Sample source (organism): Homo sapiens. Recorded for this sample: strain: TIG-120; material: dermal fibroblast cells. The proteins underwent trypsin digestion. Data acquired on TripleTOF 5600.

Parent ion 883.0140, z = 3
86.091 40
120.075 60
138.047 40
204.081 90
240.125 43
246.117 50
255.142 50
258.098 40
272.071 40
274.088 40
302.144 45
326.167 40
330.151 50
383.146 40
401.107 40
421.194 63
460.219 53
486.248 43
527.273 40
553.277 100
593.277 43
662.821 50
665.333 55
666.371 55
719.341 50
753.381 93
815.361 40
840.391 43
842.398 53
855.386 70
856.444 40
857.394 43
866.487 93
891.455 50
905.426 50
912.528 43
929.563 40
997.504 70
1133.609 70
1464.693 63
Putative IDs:
* (-17.03)-QC(+57.02)ETSM(+15.99)DGEAGLC(+57.02)WC(+57.02)VYPWNGK 55%
* other 45%
Measured neutral mass: 2646.020 Da
Ions assigned: b2 (272.071) | b3 (401.107) | y4-H2O (486.248)